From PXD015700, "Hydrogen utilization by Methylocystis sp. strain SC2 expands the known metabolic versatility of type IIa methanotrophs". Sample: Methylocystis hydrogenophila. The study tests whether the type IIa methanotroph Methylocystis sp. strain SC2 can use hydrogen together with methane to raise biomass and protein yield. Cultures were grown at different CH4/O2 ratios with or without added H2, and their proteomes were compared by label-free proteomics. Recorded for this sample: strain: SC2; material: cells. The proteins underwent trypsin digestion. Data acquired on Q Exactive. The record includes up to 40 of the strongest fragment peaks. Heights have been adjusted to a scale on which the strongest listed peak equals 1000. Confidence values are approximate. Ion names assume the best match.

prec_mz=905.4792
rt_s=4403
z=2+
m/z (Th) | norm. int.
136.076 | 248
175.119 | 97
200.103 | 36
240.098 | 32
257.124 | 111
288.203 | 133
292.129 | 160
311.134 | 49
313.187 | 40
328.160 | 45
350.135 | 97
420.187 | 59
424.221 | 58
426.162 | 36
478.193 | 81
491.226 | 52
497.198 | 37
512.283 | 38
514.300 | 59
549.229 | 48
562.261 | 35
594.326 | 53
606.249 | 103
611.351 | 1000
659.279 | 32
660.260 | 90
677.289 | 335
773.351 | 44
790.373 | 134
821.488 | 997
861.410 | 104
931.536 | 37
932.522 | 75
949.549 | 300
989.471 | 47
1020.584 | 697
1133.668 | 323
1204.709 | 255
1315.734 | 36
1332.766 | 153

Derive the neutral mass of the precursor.
1808.944 Da; that is (m/z − 1.00728) times 2.

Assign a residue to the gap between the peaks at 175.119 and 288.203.
The step is 113.084; leucine or isoleucine (L/I) has residue mass 113.084 and matches it.

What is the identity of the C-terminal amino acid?
Arginine (R).

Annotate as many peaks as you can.
611.351 is y5 | 821.488 is y7 | 1020.584 is y9 | 677.289 is b6 | 1133.668 is y10 | 949.549 is y8 | 1204.709 is y11 | 136.076 is immonium Y | 292.129 is internal-YQ | 1332.766 is y12 | 790.373 is b7 | 288.203 is y2 | 257.124 is internal-QQ | 861.410 is b8 | 606.249 is b5 | 175.119 is y1 | 350.135 is b3 | 660.260 is b6-NH3 | 478.193 is b4 | 932.522 is y8-NH3 | 420.187 is internal-YQQ | 514.300 is y4 | 594.326 is y5-NH3 | 491.226 is internal-AYQQ | 989.471 is b9 | 328.160 is internal-QQA | 773.351 is b7-NH3 | 313.187 is internal-QAI | 931.536 is y8-H2O | 200.103 is internal-QA | 1315.734 is y12-NH3 | 659.279 is b6-H2O

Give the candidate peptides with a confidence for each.
#1 DAYQQAIAQPLPPEIR | 0.99

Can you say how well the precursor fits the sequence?
Error +1.0 ppm vs. calculated m/z 905.4783.

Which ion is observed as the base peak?
You are looking at y5 at m/z 611.351, which corresponds to the last 5 residues (PPEIR), charge 1+.

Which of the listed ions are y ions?
y1, y2, y4, y5, y7, y8, y9, y10, y11 and y12.